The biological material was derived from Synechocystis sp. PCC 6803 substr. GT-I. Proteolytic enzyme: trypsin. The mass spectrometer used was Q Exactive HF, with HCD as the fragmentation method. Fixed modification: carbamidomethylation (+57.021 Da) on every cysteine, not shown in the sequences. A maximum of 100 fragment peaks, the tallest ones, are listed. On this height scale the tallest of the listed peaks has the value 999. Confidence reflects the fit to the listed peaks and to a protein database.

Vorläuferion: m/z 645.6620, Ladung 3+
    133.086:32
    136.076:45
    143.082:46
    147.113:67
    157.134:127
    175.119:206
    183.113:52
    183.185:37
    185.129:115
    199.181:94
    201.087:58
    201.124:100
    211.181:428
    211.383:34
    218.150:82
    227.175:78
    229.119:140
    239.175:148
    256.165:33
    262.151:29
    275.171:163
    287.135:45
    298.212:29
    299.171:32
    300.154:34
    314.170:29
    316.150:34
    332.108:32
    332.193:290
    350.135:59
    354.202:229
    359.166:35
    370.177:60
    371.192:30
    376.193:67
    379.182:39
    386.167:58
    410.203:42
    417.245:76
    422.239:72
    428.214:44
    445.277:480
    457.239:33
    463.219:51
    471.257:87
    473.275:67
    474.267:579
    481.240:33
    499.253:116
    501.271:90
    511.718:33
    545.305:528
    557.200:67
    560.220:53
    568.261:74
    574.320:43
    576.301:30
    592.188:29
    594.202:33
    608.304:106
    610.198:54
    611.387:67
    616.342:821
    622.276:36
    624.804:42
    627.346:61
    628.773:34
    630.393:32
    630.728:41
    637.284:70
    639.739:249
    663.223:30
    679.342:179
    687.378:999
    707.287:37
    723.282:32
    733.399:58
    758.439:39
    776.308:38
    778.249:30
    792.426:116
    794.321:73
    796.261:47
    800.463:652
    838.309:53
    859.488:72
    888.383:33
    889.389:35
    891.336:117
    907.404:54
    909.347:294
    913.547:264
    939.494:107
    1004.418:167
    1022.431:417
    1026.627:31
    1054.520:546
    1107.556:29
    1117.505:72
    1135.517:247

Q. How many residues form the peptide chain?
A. The peptide has 18 residues.

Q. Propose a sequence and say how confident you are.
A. LDSN(deam)EYDAIILAAAGLER
ID confidence: 98%

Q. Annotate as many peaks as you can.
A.
136.076: Imm-Y
143.082: AA internal
157.134: AI-CO internal
175.119: y1
185.129: AI internal
199.181: II-CO internal
201.124: a2
227.175: II internal
229.119: b2
256.165: LAA internal
287.135: y2-NH3
298.212: AII internal
300.154: DAI internal
316.150: b3
332.108: SN(deam)E internal
350.135: YDA internal
371.192: AGLE internal
417.245: y3
457.239: y4-NH3
463.219: YDAI internal
474.267: y4
545.305: y5
560.220: b5
616.342: y6
687.378: y7
723.282: b6
800.463: y8
838.309: b7
891.336: b8-H2O
909.347: b8
913.547: y9
1004.418: b9-H2O
1022.431: b9
1026.627: y10
1117.505: b10-H2O
1135.517: b10

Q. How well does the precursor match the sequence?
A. Calc. m/z 645.6617, error +0.5 ppm.